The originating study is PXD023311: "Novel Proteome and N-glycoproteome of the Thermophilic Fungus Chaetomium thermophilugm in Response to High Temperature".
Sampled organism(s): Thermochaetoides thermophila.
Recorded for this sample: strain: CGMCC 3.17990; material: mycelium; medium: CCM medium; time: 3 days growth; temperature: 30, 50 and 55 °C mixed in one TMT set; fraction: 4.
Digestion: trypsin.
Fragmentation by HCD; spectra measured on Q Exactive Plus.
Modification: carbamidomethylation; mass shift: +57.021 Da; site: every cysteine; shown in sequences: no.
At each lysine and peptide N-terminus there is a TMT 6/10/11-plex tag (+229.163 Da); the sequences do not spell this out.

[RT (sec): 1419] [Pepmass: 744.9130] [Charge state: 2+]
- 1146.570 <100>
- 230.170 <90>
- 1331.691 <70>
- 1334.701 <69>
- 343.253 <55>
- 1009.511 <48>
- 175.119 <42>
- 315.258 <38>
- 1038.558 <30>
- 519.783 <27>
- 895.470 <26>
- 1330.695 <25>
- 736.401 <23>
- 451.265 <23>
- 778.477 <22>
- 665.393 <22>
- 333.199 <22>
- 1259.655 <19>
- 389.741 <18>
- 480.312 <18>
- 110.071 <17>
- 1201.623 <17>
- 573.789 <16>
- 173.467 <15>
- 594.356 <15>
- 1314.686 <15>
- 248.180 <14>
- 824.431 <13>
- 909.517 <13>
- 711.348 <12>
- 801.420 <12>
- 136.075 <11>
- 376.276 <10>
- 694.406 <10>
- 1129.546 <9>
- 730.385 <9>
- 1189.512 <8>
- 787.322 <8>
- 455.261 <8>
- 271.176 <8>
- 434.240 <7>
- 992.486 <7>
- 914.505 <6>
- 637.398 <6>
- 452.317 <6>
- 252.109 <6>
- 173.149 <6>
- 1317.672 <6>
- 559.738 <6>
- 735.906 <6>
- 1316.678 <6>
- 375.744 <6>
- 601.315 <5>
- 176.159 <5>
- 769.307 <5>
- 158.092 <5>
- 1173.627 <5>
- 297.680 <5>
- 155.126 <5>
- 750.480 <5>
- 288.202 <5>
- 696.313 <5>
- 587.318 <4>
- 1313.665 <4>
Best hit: IHNAIMEYIR
Estimated probability: 0.99
Elemental formula: C64[13C]4H110N17[15N]O17S
Calculated mass: 1487.8122 Da
Bond coverage: 9 of 9
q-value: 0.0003
What each peak is: 175.119 = y1; 288.202 = y2; 451.265 = y3; 711.348 = y5; 824.431 = y6; 895.470 = y7; 1009.511 = y8; 1146.570 = y9; 573.789 = y9++; 343.253 = b1; 480.312 = b2; 594.356 = b3; 665.393 = b4; 778.477 = b5; 389.741 = b5++; 909.517 = b6; 455.261 = b6++; 1038.558 = b7; 519.783 = b7++; 1201.623 = b8; 601.315 = b8++; 158.092 = y1-NH3; 271.176 = y2-NH3; 434.240 = y3-NH3; 992.486 = y8-NH3; 1129.546 = y9-NH3; 315.258 = a1; 452.317 = a2; 637.398 = a4; 750.480 = a5; 1173.627 = a8; 735.906 = prec-H2O++; 736.401 = prec-NH3++; 252.109 = internal HN; 110.071 = imm. H; 136.075 = imm. Y; 230.170 = whole tag